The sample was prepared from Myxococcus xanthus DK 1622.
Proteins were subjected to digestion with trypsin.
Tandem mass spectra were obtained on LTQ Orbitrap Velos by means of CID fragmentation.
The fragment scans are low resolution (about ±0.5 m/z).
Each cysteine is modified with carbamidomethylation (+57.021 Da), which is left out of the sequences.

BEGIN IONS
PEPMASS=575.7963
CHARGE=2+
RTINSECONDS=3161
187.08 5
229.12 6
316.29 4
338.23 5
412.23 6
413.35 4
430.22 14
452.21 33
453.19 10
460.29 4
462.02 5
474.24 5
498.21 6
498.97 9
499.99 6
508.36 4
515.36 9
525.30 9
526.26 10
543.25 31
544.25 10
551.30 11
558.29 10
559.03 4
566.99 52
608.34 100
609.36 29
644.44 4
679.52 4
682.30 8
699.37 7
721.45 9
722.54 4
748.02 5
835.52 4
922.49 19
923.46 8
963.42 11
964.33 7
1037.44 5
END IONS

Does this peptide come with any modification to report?
No modification to report.

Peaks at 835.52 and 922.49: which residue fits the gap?
The interval measures 86.97 and matches serine (S), residue mass 87.03.

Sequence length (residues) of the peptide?
Residue count: 10.

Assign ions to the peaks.
b2 at 229.12, b3 at 316.29, y2 at 338.23, b4-H2O at 412.23, b4 at 430.22, y3 at 452.21, y3 isotope at 453.19, a5 at 515.36, b5-H2O at 525.30, b5-NH3 at 526.26, b5 at 543.25, b5 isotope at 544.25, y4 at 551.30, p-H2O++ at 566.99, y5 at 608.34, y5 isotope at 609.36, b7-NH3 at 682.30, b7 at 699.37, y6 at 721.45, y6 isotope at 722.54, y7 at 835.52, y8 at 922.49, y8 isotope at 923.46, y9 at 1037.44

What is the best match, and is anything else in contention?
IDSNIGVNYR (firm, 99%)

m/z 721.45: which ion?
m/z 721.45: y6, the last 6 residues (IGVNYR), charge 1+.

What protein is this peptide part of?
TonB-dependent transporter Oar (oar, P38370), residues 957 to 966 (not unique: other genes encoding it, 1).